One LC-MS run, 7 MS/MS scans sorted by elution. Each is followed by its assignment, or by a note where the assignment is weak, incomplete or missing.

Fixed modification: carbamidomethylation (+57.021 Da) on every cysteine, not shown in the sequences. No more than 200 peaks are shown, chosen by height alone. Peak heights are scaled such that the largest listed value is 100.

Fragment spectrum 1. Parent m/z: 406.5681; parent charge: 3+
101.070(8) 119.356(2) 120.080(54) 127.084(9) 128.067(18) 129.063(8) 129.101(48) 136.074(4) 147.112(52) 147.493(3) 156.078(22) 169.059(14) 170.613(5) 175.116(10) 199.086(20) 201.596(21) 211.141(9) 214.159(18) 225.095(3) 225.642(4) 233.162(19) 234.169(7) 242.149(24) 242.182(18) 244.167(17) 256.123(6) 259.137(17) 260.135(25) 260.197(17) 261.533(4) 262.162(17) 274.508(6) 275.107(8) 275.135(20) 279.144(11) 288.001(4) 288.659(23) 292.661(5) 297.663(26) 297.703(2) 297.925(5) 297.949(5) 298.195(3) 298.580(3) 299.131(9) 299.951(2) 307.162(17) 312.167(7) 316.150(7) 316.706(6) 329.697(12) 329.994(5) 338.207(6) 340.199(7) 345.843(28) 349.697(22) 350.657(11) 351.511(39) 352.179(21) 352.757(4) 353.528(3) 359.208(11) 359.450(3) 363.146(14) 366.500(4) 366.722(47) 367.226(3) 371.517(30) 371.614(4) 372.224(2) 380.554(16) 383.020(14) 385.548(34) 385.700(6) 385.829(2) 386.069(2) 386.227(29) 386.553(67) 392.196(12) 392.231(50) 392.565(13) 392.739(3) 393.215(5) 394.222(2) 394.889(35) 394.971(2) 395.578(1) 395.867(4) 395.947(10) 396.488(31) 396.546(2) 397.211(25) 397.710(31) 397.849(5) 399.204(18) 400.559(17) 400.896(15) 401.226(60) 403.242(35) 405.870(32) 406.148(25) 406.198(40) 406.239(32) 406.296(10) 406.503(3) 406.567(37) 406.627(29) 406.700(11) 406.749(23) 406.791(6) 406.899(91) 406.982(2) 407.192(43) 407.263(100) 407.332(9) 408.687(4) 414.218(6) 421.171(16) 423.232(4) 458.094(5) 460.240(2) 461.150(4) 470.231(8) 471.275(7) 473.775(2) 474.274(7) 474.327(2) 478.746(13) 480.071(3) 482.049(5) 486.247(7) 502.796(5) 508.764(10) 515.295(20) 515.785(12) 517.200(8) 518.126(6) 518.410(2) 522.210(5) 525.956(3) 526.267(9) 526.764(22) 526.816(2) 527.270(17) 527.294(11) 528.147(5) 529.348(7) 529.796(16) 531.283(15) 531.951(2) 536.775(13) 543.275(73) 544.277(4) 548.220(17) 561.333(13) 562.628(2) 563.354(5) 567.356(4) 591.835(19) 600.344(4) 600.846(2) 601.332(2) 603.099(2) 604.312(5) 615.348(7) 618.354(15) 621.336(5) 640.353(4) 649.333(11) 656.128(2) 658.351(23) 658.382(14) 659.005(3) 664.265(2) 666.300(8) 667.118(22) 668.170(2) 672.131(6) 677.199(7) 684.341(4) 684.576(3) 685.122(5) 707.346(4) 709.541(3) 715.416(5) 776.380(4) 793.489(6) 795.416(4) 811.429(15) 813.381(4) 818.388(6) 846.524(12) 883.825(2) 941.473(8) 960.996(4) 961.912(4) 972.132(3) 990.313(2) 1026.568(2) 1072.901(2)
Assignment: KLEDGPK(+43.01)FLK
Assignment confidence: 90%
Calculated monoisotopic mass: 1216.6816 Da
Fragment assignments:
147.11 → y1
260.20 → y2
338.21 → y5++
366.72 → y6++
242.18 → b2
486.25 → b4
543.28 → b5
811.43 → b7
129.10 → y1-H2O
561.33 → y4-NH3
658.38 → y5-NH3
329.70 → y5-NH3++
715.42 → y6-NH3
536.78 → y9-NH3++
397.21 → b7-H2O++
397.71 → b7-NH3++
941.47 → b8-NH3
527.29 → b9-H2O++
400.56 → precursor-H2O+++
406.57 → precursor+++
120.08 → F immonium
367.23 → y6++ 13C
400.90 → precursor-H2O+++ 13C
544.28 → b5 13C

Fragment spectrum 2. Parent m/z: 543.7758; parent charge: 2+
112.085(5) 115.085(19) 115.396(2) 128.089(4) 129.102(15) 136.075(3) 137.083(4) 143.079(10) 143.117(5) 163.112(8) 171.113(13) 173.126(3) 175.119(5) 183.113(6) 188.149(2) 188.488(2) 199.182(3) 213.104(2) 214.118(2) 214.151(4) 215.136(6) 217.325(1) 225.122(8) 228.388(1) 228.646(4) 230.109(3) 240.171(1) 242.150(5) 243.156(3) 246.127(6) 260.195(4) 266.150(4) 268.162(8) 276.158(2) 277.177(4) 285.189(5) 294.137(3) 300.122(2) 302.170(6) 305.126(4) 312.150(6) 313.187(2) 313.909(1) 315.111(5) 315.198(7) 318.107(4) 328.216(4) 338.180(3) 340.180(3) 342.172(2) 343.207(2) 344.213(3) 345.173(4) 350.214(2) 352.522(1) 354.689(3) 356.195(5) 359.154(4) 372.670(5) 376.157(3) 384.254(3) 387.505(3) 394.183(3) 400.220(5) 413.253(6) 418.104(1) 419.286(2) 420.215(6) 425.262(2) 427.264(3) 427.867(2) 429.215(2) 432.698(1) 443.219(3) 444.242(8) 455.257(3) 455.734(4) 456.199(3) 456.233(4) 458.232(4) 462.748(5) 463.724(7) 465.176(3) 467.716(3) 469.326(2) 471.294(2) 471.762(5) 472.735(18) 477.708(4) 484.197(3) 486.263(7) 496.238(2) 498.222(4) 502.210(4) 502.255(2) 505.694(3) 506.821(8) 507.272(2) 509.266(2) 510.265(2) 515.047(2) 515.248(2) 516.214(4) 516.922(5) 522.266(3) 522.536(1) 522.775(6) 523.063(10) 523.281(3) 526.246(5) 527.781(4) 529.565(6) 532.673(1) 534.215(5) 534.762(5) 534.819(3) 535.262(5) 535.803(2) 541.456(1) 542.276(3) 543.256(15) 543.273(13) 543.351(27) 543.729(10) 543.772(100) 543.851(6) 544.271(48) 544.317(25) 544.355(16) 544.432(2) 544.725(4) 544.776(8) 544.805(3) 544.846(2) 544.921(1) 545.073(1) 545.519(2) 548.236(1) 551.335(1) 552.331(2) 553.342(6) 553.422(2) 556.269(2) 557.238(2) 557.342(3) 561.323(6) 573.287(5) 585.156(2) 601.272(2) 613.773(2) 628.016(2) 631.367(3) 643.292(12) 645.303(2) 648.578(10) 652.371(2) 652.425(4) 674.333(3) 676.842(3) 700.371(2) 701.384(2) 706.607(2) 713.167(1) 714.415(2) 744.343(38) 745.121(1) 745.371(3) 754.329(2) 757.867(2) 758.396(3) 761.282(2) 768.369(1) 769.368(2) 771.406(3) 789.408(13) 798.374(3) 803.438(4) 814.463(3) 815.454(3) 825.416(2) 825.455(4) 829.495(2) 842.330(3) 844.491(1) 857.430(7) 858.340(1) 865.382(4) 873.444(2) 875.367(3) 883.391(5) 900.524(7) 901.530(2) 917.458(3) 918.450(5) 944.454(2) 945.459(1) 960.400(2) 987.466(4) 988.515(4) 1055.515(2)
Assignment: (+43.01)-VSITEAMHR
Assignment confidence: 90%
Calculated monoisotopic mass: 1085.5288 Da
Fragment assignments:
175.12 → y1
443.22 → y3
643.29 → y5
744.34 → y6
372.67 → y6++
857.43 → y7
429.22 → y7++
944.45 → y8
472.74 → y8++
143.08 → b1
230.11 → b2
444.24 → b4
573.29 → b5
420.22 → y7-H2O++
463.72 → y8-H2O++
115.09 → a1
315.20 → a3
534.76 → precursor-H2O++
535.26 → precursor-NH3++
543.77 → precursor++
302.17 → SIT internal
112.09 → R-NH3 immonium
544.27 → precursor++ 13C
945.46 → y8 13C

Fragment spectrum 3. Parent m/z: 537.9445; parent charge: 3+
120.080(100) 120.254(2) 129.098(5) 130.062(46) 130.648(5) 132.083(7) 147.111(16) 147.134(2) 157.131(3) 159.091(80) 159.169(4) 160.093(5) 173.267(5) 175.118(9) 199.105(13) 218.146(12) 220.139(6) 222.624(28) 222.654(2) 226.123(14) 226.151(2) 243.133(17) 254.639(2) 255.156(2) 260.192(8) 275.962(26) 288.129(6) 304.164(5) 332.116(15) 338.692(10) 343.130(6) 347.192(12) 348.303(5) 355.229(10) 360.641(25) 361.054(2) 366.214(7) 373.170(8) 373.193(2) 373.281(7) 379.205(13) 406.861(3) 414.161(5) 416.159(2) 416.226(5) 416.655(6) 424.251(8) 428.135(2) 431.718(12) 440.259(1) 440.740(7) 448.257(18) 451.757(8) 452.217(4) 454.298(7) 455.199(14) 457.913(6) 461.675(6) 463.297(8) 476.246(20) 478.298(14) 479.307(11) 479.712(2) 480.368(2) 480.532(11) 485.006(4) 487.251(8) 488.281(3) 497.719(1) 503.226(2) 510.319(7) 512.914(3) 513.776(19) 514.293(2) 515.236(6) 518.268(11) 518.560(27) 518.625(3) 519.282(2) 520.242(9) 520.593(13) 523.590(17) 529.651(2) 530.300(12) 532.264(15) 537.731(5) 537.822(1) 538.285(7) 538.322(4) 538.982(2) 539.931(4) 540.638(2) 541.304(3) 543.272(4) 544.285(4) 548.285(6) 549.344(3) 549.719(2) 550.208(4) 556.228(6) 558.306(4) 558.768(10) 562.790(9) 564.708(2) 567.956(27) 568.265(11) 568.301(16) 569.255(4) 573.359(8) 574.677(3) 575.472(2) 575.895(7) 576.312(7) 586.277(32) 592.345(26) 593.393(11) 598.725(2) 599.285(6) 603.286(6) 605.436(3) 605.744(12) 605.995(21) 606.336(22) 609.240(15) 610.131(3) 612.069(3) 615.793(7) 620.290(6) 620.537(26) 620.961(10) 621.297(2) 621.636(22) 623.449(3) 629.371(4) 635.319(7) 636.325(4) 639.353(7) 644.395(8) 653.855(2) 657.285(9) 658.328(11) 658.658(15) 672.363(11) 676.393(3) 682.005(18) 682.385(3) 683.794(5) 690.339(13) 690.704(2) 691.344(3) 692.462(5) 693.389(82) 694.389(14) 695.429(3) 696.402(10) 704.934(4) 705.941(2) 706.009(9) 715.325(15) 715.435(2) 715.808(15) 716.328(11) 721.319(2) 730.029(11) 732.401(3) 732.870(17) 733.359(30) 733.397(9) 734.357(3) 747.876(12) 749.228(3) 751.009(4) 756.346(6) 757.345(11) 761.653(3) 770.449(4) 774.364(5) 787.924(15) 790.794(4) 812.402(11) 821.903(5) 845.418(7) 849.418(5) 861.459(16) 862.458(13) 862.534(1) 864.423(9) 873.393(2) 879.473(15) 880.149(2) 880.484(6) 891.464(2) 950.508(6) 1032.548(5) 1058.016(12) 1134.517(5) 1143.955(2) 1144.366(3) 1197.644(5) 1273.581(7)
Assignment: (+43.01)-DKEVAFWTNLFAK
Assignment confidence: 40%
Other candidates: DK(+43.01)EVAFWTNLFAK (20%)
Fragment assignments for the first candidate:
147.11 → y1
218.15 → y2
478.30 → y4
592.35 → y5
693.39 → y6
347.19 → y6++
879.47 → y7
513.78 → y8++
515.24 → b4
586.28 → b5
733.36 → b6
1134.52 → b9
338.69 → y6-NH3++
861.46 → y7-H2O
431.72 → y7-NH3++
568.27 → b5-H2O
569.26 → b5-NH3
715.33 → b6-H2O
558.77 → b9-H2O++
615.79 → b10-NH3++
487.25 → a4
532.26 → precursor-NH3+++
476.25 → TNLF internal
120.08 → F immonium
159.09 → W immonium
160.09 → W immonium 13C
694.39 → y6 13C
716.33 → b6-H2O 13C
734.36 → b6 13C
862.46 → y7-H2O 13C
880.48 → y7 13C

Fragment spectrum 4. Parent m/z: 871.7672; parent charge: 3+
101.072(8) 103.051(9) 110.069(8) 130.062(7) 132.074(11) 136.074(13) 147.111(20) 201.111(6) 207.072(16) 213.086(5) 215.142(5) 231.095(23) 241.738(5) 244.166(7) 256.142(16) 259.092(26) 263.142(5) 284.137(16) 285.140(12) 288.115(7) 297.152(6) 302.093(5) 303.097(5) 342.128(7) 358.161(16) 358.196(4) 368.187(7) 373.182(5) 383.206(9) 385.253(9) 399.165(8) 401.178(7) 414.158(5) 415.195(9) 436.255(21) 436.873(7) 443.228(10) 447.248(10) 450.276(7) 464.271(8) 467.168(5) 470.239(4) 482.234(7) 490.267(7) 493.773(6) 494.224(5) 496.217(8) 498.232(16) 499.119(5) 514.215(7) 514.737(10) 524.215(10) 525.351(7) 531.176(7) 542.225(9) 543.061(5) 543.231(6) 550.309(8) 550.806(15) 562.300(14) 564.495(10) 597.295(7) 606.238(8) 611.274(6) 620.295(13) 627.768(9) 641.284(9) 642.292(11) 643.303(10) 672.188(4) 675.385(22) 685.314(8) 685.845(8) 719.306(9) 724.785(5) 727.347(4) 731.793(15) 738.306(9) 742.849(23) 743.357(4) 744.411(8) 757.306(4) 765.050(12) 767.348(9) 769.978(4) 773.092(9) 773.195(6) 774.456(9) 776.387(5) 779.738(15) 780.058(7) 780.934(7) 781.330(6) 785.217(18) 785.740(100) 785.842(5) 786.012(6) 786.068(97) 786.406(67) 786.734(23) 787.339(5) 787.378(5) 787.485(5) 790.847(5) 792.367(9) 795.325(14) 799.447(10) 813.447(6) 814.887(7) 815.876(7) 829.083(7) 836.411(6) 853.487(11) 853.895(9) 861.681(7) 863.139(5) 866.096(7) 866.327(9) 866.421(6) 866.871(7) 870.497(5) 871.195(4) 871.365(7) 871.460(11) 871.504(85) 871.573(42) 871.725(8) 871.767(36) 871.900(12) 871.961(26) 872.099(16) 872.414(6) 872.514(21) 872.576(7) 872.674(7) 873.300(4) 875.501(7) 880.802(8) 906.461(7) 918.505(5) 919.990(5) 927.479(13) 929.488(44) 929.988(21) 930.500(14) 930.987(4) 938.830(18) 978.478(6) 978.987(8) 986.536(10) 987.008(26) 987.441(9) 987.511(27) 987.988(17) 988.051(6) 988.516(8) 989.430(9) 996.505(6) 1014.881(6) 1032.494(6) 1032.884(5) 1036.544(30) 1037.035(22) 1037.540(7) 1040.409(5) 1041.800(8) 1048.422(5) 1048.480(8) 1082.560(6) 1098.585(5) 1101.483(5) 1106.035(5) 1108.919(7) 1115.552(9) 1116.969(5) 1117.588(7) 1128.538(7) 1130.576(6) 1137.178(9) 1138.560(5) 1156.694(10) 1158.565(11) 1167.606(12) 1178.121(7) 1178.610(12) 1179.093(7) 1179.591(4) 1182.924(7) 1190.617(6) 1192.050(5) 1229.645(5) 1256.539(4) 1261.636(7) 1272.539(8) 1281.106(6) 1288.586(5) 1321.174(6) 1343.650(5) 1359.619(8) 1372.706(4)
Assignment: EEPWVDPNSPVLLEDPVLCALAK and a sodium ion in place of a proton (+21.982 Da), position not fixed by the fragments
Assignment confidence: 40%
Fragment assignments:
147.11 → y1
562.30 → y5
675.39 → y6
774.46 → y7
436.26 → y8++
986.54 → y9
493.77 → y9++
929.49 → y17++
987.01 → y18++
1036.54 → y19++
1178.12 → y21++
785.74 → y21+++
259.09 → b2
542.23 → b4
641.28 → b5
978.48 → y18-NH3++
524.22 → b4-H2O
738.31 → b6-H2O
231.10 → a2
866.10 → precursor-NH3+++
871.77 → precursor+++
383.21 → PWV internal
401.18 → WVD internal
414.16 → DPNS internal
470.24 → PVLC internal
498.23 → PWVD internal
786.07 → y21+++ 13C
786.41 → y21+++ 13C2
786.73 → y21+++ 13C3
872.10 → precursor+++ 13C
929.99 → y17++ 13C
978.99 → y18-NH3++ 13C
987.51 → y18++ 13C

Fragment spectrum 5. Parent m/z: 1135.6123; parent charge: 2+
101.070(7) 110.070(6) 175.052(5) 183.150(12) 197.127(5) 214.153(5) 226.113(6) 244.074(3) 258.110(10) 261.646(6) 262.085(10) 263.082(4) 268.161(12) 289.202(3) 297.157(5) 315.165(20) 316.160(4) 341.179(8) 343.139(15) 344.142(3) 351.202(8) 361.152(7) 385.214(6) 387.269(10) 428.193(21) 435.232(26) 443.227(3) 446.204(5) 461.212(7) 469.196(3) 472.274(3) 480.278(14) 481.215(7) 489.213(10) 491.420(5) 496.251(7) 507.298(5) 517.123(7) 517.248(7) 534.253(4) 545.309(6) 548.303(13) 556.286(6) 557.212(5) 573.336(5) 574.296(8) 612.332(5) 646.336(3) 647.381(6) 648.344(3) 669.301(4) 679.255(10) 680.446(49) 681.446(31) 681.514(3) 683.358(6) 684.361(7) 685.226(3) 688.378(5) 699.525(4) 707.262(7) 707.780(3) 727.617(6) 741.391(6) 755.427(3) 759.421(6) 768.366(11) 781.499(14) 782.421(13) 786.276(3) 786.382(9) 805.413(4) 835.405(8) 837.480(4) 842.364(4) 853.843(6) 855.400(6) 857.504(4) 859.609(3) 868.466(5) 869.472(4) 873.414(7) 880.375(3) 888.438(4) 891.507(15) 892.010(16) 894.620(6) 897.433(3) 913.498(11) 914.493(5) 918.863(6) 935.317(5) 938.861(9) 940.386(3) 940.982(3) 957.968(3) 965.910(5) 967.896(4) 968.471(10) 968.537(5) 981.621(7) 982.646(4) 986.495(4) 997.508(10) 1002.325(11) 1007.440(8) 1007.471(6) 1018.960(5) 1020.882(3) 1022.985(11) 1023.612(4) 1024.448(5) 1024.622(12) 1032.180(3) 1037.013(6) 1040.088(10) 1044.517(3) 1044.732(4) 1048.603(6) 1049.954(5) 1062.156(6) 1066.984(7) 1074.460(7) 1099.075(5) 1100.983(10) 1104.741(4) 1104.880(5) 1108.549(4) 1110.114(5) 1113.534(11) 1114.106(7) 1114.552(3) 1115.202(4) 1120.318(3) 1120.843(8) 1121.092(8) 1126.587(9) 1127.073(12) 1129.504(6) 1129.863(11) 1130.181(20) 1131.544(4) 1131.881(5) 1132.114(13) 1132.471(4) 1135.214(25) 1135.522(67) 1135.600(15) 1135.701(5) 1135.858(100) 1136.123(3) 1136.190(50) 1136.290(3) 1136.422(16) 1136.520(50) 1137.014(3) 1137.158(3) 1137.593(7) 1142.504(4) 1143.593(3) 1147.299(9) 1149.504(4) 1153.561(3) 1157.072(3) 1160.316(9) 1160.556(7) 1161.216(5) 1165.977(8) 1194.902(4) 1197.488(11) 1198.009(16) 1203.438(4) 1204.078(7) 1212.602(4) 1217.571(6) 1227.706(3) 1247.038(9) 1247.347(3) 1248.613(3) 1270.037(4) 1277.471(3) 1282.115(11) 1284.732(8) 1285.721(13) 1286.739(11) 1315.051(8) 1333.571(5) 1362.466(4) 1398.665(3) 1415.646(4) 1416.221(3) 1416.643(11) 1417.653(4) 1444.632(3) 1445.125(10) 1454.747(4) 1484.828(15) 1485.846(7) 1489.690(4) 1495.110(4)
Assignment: (+43.01)-MSVQPTVSLGGFEITPPVVLR
Assignment confidence: 85%
Calculated monoisotopic mass: 2269.2140 Da
Fragment assignments:
387.27 → y3
680.45 → y6
781.50 → y7
1023.61 → y9
1227.71 → y11
1284.73 → y12
1484.83 → y14
891.51 → y17++
1048.60 → y20++
175.05 → b1
262.09 → b2
361.15 → b3
489.21 → b4
786.38 → b7
873.41 → b8
986.50 → b9
1040.09 → y20-NH3++
244.07 → b2-H2O
343.14 → b3-H2O
669.30 → b6-H2O
768.37 → b7-H2O
855.40 → b8-H2O
968.47 → b9-H2O
1126.59 → precursor-H2O++
297.16 → SVQ-H2O internal
315.17 → SVQ internal
101.07 → Q immonium
344.14 → b3-H2O 13C
681.45 → y6 13C
892.01 → y17++ 13C

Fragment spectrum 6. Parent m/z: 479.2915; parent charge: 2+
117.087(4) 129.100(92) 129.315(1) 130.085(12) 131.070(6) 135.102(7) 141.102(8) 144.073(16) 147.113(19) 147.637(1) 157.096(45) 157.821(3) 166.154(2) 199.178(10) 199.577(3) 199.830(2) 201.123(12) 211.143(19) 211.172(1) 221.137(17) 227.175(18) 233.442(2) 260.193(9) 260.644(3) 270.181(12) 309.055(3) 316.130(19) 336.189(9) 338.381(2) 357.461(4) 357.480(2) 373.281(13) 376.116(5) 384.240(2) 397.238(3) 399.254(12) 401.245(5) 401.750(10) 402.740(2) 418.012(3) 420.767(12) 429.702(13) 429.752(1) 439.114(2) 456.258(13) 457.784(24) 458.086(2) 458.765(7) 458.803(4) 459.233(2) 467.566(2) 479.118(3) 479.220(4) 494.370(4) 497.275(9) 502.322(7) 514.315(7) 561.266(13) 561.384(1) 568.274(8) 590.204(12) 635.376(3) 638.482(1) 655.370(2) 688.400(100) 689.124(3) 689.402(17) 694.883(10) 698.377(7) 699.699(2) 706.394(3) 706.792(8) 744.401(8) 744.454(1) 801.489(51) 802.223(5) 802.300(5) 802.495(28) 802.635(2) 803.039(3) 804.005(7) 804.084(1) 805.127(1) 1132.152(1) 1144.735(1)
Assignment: (+43.01)-IIWELIK
Assignment confidence: 90%
Calculated monoisotopic mass: 956.5695 Da
Fragment assignments:
147.11 → y1
260.19 → y2
373.28 → y3
502.32 → y4
688.40 → y5
801.49 → y6
401.25 → y6++
157.10 → b1
270.18 → b2
456.26 → b3
698.38 → b5
130.09 → y1-NH3
336.19 → y5-NH3++
129.10 → a1
199.18 → LI-CO internal
227.18 → LI internal
316.13 → WE internal
689.40 → y5 13C
802.50 → y6 13C

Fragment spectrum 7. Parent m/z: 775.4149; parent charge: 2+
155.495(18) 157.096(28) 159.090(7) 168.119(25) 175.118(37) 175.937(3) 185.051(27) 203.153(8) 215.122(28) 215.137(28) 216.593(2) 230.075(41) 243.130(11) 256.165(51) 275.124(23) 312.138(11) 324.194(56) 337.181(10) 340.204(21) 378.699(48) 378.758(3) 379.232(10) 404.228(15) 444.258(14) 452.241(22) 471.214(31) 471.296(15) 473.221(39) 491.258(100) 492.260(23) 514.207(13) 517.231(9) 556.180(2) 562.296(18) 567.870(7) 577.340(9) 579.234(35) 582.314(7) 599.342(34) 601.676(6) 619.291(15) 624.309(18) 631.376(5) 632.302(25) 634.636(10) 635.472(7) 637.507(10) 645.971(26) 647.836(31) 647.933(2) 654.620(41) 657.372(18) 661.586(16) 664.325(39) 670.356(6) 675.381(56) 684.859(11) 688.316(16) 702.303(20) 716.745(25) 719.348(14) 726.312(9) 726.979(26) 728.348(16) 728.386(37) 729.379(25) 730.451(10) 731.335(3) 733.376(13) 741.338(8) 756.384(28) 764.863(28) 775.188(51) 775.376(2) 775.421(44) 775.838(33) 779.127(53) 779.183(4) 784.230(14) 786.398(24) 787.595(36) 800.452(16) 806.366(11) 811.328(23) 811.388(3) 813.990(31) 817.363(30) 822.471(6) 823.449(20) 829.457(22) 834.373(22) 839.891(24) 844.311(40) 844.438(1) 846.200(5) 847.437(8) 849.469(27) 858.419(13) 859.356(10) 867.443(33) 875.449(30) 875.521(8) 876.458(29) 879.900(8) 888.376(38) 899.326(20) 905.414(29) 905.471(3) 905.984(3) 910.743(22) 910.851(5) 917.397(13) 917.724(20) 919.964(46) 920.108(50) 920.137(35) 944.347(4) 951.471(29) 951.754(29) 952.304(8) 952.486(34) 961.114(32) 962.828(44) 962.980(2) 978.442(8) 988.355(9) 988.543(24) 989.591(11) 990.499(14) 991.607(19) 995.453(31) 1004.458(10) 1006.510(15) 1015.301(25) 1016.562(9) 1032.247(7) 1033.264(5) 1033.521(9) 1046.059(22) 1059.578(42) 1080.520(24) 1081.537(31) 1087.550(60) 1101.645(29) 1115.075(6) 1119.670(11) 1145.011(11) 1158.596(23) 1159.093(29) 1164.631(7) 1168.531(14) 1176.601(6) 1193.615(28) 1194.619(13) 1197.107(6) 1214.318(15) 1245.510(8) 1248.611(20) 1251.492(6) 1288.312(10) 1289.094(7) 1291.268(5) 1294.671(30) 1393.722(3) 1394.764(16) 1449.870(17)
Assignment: (+43.01)-LVTLEEFLASTQR
Assignment confidence: 85%
Calculated monoisotopic mass: 1548.8148 Da
Fragment assignments:
175.12 → y1
404.23 → y3
491.26 → y4
562.30 → y5
675.38 → y6
951.47 → y8
1080.52 → y9
1193.62 → y10
1294.67 → y11
647.84 → y11++
1393.72 → y12
157.10 → b1
256.17 → b2
599.34 → b5
728.39 → b6
875.45 → b7
988.54 → b8
1059.58 → b9
657.37 → y6-H2O
1176.60 → y10-NH3
775.42 → precursor++
492.26 → y4 13C
876.46 → b7 13C
1194.62 → y10 13C

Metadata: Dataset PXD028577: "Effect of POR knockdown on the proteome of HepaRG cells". The sample was taken from Homo sapiens. Sample details: strain: HepaRG; material: differentiated HepaRG cells. Proteins were subjected to digestion with trypsin. The data come from 6550 iFunnel Q-TOF LC/MS.